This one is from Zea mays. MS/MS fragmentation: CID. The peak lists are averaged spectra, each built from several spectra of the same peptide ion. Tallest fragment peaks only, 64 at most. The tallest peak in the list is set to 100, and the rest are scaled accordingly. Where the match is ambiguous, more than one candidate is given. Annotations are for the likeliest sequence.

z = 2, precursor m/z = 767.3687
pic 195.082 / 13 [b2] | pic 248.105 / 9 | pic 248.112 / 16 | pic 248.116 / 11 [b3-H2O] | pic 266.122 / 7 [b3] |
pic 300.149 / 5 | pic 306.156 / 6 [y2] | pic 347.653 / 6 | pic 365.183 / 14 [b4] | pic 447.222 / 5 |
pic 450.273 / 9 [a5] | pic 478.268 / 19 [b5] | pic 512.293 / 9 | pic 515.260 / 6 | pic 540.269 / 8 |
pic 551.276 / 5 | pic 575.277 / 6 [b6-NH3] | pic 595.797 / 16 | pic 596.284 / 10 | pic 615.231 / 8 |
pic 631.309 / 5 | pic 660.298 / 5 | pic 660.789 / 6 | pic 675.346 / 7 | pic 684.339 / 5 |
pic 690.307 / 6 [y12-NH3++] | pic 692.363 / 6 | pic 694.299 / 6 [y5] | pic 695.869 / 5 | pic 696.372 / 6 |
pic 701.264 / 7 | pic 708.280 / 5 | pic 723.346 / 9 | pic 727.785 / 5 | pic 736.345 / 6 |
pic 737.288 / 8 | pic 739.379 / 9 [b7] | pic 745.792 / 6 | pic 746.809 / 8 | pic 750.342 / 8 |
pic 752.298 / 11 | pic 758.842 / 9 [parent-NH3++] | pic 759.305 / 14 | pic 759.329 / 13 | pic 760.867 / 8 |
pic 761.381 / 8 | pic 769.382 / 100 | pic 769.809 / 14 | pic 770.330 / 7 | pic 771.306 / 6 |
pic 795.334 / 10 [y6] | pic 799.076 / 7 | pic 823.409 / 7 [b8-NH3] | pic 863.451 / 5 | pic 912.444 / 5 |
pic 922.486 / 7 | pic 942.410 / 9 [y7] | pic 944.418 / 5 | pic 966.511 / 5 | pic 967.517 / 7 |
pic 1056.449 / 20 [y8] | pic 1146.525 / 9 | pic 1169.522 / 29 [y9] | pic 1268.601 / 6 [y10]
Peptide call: HGAVLNFTC[Carbamidomethyl]VEMR
Confidence: high, 99%
Chemical formula: C65H104N20O19S2
Calculated monoisotopic mass: 1532.7228 Da
Explained intensity: 31%
Backbone bonds with an ion: 8 of 12
Order taken from the database: H1-G2, C9-E11, M12-R13